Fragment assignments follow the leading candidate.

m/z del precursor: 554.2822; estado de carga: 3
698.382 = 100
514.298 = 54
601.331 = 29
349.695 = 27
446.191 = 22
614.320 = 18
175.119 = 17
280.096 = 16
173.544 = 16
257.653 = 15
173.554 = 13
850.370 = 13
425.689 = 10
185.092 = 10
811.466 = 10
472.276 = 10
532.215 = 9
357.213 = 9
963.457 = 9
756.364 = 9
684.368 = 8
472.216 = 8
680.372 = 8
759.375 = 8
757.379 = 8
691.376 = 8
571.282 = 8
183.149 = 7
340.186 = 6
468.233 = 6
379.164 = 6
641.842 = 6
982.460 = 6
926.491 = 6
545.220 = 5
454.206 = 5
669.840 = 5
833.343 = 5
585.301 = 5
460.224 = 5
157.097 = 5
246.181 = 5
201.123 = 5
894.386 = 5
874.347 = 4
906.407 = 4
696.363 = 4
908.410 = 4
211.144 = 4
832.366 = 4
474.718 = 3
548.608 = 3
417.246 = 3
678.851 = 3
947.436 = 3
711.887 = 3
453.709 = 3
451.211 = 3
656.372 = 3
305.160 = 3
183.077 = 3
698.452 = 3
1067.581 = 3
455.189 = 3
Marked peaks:
y1 +R: 175.119
y3 +IE: 417.246
y4 +P: 514.298
y4 2+: 257.653
y5 +S: 601.331
y6 +P: 698.382
y6 2+: 349.695
y7 +L: 811.466
y8 +D: 926.491
y11 2+ +NNK: 641.842
y12 2+ +V: 691.376
b2 +C(+47.98)K: 280.096
b3 +V: 379.164
b7: 850.370
b7 2+: 425.689
b8 +L: 963.457
y6-H2O: 680.372
b7-H2O: 832.366
b7-NH3: 833.343
precursor-NH3 3+: 548.608
internal-PS-CO: 157.097
internal-LP-CO: 183.149
internal-PS: 185.092
internal-LP: 211.144
internal-PIE: 340.186
internal-KDL: 357.213
internal-NNKD: 472.216
Proposed peptide: C(+47.98)KVNNKDLPSPIER, 0.75
Observed mass: 1659.825 Da

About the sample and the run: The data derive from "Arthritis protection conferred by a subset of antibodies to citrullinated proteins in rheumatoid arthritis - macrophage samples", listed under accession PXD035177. Sample organism: Mus musculus. For digestion, trypsin was used. Mass spectrometer Orbitrap Fusion Lumos, fragmentation HCD.